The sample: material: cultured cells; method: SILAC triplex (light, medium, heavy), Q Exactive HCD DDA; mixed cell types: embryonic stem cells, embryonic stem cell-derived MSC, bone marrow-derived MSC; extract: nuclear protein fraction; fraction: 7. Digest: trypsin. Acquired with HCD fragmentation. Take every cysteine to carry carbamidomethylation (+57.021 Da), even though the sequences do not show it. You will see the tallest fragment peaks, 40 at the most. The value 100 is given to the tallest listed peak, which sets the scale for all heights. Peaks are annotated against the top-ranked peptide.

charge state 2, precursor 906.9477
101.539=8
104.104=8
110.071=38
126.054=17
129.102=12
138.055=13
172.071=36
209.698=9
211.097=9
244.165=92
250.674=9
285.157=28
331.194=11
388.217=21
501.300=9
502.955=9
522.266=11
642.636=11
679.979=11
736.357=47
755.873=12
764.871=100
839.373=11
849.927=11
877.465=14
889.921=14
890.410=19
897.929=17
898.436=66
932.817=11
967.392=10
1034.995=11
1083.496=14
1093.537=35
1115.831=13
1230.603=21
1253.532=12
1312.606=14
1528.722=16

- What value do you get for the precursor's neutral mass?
  1811.881 Da, from (m/z − 1.00728) × 2.

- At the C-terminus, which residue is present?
  Lysine (K)

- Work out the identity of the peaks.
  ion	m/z
immonium H	110.071
y1-H2O	129.102
b2	172.071
y2	244.165
b3	285.157
y3	331.194
y4	388.217
y5	501.300
y15(2+)	736.357
y16-H2O(2+)	755.873
y16(2+)	764.871
y18(2+)	849.927
y9	877.465
precursor-H2O(2+)	897.929
precursor-NH3(2+)	898.436
b11	1083.496
y11	1093.537
y12	1230.603
b14	1312.606
y16	1528.722

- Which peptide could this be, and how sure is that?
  {"NGIGPGSHSEFAASIGSPK": "99%"}

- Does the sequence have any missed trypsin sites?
  None were missed.